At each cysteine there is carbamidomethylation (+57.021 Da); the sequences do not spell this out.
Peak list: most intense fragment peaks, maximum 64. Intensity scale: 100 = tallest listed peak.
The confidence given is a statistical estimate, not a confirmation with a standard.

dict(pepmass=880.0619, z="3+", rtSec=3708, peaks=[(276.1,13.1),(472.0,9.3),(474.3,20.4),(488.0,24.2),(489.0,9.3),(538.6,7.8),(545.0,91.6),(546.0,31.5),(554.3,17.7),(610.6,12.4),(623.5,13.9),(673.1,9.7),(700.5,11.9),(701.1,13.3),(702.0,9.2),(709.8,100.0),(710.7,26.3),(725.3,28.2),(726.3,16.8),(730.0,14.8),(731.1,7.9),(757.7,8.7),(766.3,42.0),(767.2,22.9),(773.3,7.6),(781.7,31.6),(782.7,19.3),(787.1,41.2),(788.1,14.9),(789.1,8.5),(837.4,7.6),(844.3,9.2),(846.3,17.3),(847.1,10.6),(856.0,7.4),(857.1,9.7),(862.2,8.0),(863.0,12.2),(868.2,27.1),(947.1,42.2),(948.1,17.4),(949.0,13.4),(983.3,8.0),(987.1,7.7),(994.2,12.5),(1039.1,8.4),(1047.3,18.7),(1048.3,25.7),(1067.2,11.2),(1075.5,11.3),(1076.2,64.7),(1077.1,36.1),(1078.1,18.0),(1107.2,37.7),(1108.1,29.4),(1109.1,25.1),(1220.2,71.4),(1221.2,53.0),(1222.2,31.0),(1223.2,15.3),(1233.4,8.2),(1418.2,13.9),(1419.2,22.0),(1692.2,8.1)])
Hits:
1) LPGYGMCTNIIN[Deamidated]GGLECGGQGPDTR (prob. 0.95)
PTMs: deamidation on N12 | Chemical formula: C108H172N32O39S3 | Calculated monoisotopic mass: 2637.1622 Da | Mass error: +0.6 ppm | Bonds covered: 11 of 24 | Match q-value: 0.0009 | Precursor neutral mass: 2637.164 Da | Order not shown by the fragments: L1-N9, N12-G13, G21-R25
Peak labels:
- 474.3: y9^2
- 488.0: y4 or b5
- 538.6: y10^2
- 545.0: y5
- 546.0: y5 iso1
- 554.3: b10^2
- 610.6: b11^2
- 623.5: y12^2
- 673.1: y6
- 701.1: y14-17^2 or y14-18^2
- 709.8: y14^2
- 725.3: b14^2
- 730.0: y7
- 731.1: y7 iso1
- 766.3: y15^2
- 781.7: b15^2
- 787.1: y8
- 788.1: y8 iso1
- 837.4: b16-18^2
- 846.3: b16^2
- 862.2: b8-18
- 947.1: y9
- 948.1: y9 iso1
- 983.3: b19^2
- 994.2: b9
- 1047.3: b20^2
- 1075.5: y20^2 or b21^2
- 1076.2: y10
- 1077.1: y10 iso1
- 1107.2: b10
- 1108.1: b10 iso1
- 1220.2: b11
- 1221.2: b11 iso1

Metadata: Enzyme: trypsin. Fragmentation technique: CID. Expect fragment mass errors of up to 0.5 m/z.